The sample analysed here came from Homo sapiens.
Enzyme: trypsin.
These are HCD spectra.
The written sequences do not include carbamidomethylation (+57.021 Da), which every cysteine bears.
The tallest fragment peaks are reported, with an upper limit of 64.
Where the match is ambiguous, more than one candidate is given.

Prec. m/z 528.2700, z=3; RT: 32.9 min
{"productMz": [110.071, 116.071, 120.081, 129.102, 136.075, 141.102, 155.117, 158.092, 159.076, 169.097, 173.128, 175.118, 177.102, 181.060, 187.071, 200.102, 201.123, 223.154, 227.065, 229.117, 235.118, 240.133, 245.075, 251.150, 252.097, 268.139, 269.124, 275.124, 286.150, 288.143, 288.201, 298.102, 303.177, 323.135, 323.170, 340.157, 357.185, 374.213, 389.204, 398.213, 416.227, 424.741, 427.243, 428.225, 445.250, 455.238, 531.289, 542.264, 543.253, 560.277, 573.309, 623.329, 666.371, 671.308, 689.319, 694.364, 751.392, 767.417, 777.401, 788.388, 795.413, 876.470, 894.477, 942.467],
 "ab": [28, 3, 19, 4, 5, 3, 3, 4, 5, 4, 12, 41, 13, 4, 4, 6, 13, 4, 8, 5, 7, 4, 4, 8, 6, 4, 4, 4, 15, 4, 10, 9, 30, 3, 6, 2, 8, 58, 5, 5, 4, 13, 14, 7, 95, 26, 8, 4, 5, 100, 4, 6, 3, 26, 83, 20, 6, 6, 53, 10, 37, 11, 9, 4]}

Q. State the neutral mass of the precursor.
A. The neutral mass is 1581.788 Da, from (m/z − 1.00728) × 3.

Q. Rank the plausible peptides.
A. GFLHPAATVEDAAQR (0.99)

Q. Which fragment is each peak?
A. 175.118 [y1 +R], 303.177 [y2 +Q], 374.213 [y3 +A], 445.250 [y4 +A], 560.277 [y5 +D], 689.319 [y6 +E], 788.388 [y7 +V], 455.238 [b4], 623.329 [b6 +PA], 694.364 [b7 +A], 795.413 [b8 +T], 398.213 [b8 2+], 894.477 [b9 +V], 158.092 [y1-NH3], 286.150 [y2-NH3], 357.185 [y3-NH3], 427.243 [y4-H2O], 428.225 [y4-NH3], 542.264 [y5-H2O], 543.253 [y5-NH3], 671.308 [y6-H2O], 942.467 [y9-H2O], 777.401 [b8-H2O], 389.204 [b8-H2O 2+], 876.470 [b9-H2O], 177.102 [a2], 666.371 [a7], 767.417 [a8], 141.102 [internal-PA-CO], 159.076 [internal-DA-CO], 169.097 [internal-PA], 173.128 [internal-TV-CO], 187.071 [internal-DA], 200.102 [internal-AQ], 201.123 [internal-TV], 223.154 [internal-LH-CO], 227.065 [internal-ED-H2O], 229.117 [internal-VE], 235.118 [internal-HP], 240.133 [internal-PAA], 245.075 [internal-ED], 251.150 [internal-LH], 110.071 [imm H], 120.081 [imm F]

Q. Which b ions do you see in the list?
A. b4, b6, b7, b8 and b9.

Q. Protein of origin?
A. 2-oxoisovalerate dehydrogenase subunit beta, mitochondrial (BCKDHB, P21953), residues 34 to 48.

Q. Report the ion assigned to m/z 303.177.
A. That's y2 at m/z 303.177, in other words the last 2 residues (QR), charge 1+.

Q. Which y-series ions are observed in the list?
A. y1, y2, y3, y4, y5, y6 and y7.